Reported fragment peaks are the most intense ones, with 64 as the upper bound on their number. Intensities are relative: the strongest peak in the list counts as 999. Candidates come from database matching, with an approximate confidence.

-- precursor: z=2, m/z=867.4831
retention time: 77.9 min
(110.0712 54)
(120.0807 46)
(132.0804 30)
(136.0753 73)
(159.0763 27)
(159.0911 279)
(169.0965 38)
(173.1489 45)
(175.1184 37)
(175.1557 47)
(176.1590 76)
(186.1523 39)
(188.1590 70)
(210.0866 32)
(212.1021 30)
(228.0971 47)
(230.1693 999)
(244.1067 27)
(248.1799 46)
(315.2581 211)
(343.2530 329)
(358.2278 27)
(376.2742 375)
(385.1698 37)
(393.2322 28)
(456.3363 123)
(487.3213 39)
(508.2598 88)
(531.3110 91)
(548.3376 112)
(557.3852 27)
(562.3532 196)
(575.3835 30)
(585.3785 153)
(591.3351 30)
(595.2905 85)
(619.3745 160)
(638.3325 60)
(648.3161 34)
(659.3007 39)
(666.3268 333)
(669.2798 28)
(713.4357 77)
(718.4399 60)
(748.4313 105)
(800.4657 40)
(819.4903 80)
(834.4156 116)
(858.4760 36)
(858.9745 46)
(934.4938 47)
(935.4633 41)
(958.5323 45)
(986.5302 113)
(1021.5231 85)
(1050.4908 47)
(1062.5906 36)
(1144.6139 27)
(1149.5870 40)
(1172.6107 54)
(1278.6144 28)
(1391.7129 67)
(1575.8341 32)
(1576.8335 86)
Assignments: imm(W) = 159.0911, tag ion = 230.1693, a1 = 315.2581, b1 = 343.2530, y1 = 376.2742, b2 = 456.3363, a3 = 557.3852, y2 = 562.3532, b3 = 585.3785, b4 = 713.4357, y3 = 748.4313, b5 = 800.4657, precursor-H2O^2 = 858.4760, precursor-NH3^2 = 858.9745, y5 = 934.4938, a7 = 958.5323, b7 = 986.5302, y6 = 1021.5231, a8 = 1144.6139, y7 = 1149.5870, b8 = 1172.6107, y9 = 1391.7129
Best match: [TMT6plex]-ILEQSGEWWK[TMT6plex], confident
PTMs: a TMT 6/10/11-plex tag on the N-terminus and a TMT 6/10/11-plex tag on K10
Chemical formula: C76[13C]8H126N16[15N]2O21
Theoretical neutral mass: 1732.9554 Da
Intensity explained: 58%
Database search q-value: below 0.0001
Source protein: Proto-oncogene tyrosine-protein kinase LCK (Lck, P06240)
Position in protein: 90-99
Residues whose order the peaks leave open: G6-E7

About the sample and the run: The sample was taken from Mus musculus. The sample: material: CD4+ T cell blasts; extract: streptavidin affinity purification; mixed: p110δ-AviTag vs control pull-down, unstimulated vs TCR-stimulated. Digestion of the proteins employed trypsin. Fragmentation was carried out by HCD, with Q Exactive Plus as the instrument.